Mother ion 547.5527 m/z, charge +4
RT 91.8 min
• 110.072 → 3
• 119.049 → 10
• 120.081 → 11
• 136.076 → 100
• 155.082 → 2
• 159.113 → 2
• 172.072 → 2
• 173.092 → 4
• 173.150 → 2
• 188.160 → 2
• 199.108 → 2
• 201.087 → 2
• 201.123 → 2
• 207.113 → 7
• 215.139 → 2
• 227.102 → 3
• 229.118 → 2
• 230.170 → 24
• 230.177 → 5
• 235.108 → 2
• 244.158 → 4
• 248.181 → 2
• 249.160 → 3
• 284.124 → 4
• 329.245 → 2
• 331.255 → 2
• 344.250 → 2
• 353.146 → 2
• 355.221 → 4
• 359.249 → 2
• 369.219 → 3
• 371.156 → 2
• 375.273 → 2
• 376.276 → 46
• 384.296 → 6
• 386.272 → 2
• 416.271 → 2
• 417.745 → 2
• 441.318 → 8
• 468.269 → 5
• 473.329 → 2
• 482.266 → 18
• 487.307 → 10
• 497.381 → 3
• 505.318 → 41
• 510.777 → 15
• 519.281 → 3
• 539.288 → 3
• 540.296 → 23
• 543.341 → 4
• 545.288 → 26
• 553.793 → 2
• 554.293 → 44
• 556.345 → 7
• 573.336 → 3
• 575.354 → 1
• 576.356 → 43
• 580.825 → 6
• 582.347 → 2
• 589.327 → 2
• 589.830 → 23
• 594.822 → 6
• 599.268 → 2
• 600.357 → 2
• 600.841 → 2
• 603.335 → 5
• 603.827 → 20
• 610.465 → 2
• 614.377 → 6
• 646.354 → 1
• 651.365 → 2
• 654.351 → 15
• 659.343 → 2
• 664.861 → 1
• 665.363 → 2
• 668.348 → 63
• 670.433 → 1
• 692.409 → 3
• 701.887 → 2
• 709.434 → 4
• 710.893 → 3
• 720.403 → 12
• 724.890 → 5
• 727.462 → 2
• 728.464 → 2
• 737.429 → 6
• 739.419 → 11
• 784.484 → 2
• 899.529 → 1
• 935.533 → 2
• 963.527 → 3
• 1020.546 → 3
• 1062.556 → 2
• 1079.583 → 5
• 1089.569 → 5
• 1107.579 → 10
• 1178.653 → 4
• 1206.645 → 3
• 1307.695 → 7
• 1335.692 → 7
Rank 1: (+229.16)-RFGFPEGSVELYAEK(+229.16)
Confidence in the match: 0.99
Modified residues: a TMT 6/10/11-plex tag on the N-terminus and a TMT 6/10/11-plex tag on K15; Chemical formula: C96[13C]8H157N21[15N]2O28; Mass error: +1.8 ppm; Share of listed intensity explained: 75%; Bond coverage: 12 of 14; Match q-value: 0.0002; Protein: Small ribosomal subunit protein uS3 (RPS3, P23396); Location: 76-90; Organism: Homo sapiens; Order not shown by the fragments: F2-F4
Peaks accounted for:
immonium Y: 136.076
b(10)++: 668.348
y(1)+: 376.276
b(8)++: 554.293
y(3)+: 576.356
y(2)+: 505.318
b(8)-H2O++: 545.288
whole tag: 230.170
b(9)++: 603.827
b(6)++: 482.266
b(7)++: 510.777
b(4)-NH3+: 720.403
y(4)+: 739.419
immonium F: 120.081
b(8)+: 1107.579
y(2)-H2O+: 487.307
b(10)+: 1335.692
a(10)+: 1307.695
YA-CO internal: 207.113
b(4)+: 737.429
b(9)-H2O++: 594.822
a(8)+: 1079.583
b(11)++: 724.890
b(8)-H2O+: 1089.569
AE-CO internal: 173.092
PEG internal: 284.124
a(9)+: 1178.653
a(4)+: 709.434
y(2)-H2O++: 244.158
b(4)++: 369.219
b(7)+: 1020.546
b(3)-NH3+: 573.336
b(6)+: 963.527
PE internal: 227.102
b(9)+: 1206.645
b(5)++: 417.745
YA internal: 235.108
a(6)+: 935.533
VE-CO internal: 201.123
PEGSVE internal: 599.268
b(10)-H2O++: 659.343
VE internal: 229.118
AE internal: 201.087
y(1)-NH3+: 359.249
PEGS internal: 371.156
PE-CO internal: 199.108
b(1)+: 386.272

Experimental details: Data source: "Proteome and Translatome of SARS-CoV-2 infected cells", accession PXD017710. Taxon: Homo sapiens. Sample conditions: run type: fraction series; material: cells; fraction: 5. Peptides were produced with trypsin as the protease. Recorded with HCD fragmentation (instrument: Q Exactive HF).